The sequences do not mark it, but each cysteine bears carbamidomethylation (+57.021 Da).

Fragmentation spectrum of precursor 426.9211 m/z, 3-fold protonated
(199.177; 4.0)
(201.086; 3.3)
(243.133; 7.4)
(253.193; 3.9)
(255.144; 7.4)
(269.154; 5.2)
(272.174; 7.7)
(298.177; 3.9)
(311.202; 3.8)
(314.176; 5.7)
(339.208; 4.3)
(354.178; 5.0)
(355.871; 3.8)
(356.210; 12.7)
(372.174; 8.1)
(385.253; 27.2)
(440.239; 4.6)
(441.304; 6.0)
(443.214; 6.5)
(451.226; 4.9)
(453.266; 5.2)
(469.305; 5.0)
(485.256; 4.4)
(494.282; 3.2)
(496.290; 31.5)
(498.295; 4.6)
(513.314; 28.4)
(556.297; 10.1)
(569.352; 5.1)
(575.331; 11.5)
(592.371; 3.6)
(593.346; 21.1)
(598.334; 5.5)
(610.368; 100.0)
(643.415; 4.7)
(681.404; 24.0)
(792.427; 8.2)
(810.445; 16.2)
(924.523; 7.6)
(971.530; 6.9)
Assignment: ILELEAPQLPR (confidence 0.99)
Monoisotopic mass: 1277.7343 Da; Precursor error: +5.6 ppm; Intensity explained: 73%; Bonds covered: 6 of 10; Observed mass: 1277.741 Da
Annotated peaks:
272.174 y2
385.253 y3
513.314 y4
610.368 y5
681.404 y6
810.445 y7
469.305 b4
598.334 b5
255.144 y2-NH3
496.290 y4-NH3
593.346 y5-NH3
792.427 y7-H2O
453.266 y8-H2O²⁺
199.177 a2
441.304 a4
201.086 internal EA
243.133 internal LE
372.174 internal ELE
443.214 internal ELEA

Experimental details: The sample under study is from Flavobacterium johnsoniae. The peptides result from digestion with trypsin. Acquisition instrument: timsTOF Pro.